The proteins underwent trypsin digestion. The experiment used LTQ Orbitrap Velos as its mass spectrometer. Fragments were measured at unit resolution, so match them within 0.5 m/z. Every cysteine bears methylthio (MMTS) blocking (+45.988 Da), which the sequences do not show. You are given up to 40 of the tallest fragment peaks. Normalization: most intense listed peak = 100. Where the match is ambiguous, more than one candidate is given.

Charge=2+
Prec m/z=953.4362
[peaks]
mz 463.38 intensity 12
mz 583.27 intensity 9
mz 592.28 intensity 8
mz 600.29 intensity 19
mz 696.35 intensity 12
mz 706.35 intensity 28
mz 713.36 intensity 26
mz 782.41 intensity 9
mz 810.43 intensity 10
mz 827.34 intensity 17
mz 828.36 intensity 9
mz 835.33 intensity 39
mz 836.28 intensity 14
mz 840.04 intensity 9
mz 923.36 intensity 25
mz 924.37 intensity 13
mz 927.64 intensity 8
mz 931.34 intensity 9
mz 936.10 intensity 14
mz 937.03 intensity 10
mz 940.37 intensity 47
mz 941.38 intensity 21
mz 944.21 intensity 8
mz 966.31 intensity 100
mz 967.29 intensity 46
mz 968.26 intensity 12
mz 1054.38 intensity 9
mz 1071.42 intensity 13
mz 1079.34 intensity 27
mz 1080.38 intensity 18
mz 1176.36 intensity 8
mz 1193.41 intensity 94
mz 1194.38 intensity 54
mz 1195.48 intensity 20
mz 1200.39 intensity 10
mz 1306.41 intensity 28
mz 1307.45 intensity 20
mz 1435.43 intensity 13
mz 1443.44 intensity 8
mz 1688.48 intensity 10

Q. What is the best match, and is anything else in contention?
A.
1. INDQEINIMENEMNAK	0.99

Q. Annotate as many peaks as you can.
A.
  463.38 y4
  583.27 b5-NH3
  592.28 y5
  600.29 b5
  696.35 b6-NH3
  706.35 y6
  713.36 b6
  782.41 y13^2
  810.43 b7-NH3
  827.34 b7
  828.36 b7 iso1
  835.33 y7
  836.28 y7 iso1
  840.04 y14^2
  923.36 b8-NH3
  924.37 b8-NH3 iso1
  940.37 b8
  941.38 b8 iso1
  944.21 precursor-H2O^2
  966.31 y8
  967.29 y8 iso1
  1054.38 b9-NH3
  1071.42 b9
  1079.34 y9
  1080.38 y9 iso1
  1176.36 y10-NH3
  1193.41 y10
  1194.38 y10 iso1
  1200.39 b10
  1306.41 y11
  1307.45 y11 iso1
  1435.43 y12
  1443.44 b12
  1688.48 b14